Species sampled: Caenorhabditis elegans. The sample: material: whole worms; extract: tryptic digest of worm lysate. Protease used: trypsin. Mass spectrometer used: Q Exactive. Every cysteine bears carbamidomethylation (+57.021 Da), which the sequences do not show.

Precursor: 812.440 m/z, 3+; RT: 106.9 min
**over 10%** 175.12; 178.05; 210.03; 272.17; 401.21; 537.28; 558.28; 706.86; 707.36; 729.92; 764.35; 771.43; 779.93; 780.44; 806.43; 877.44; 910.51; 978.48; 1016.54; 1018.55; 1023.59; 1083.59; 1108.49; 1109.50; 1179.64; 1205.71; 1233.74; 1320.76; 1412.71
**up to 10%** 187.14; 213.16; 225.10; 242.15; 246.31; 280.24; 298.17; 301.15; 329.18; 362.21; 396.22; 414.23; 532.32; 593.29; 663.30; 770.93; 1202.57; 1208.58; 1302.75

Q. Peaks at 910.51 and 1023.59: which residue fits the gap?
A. The gap is 113.08, which matches leucine or isoleucine (L/I), residue mass 113.08.

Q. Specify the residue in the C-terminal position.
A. Arginine, i.e. R.

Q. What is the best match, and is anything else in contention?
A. VAAQLRGDVLPLSHTITFDEPR [very high]

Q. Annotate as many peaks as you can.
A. 272.17 y2 | 978.48 y8 | 1023.59 b10 | 806.43 parent-H2O^3+ | 877.44 y7 | 764.35 y6 | 401.21 y3 | 910.51 b9 | 1320.76 b13 | 780.44 b15^2+ isotope | 771.43 b15-NH3^2+ | 779.93 b15^2+ | 558.28 y9^2+ | 1233.74 b12 | 175.12 y1 | 1412.71 y12 | 706.86 y12^2+ | 1202.57 y10 | 770.93 b15-H2O^2+ | 1302.75 b13-H2O | 242.15 b3 | 225.10 internal SH | 663.30 y5 | 298.17 internal PLS | 213.16 internal VL | 362.21 internal ITF

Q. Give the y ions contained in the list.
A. y1, y2, y3, y5, y6, y7, y8, y9, y10 and y12.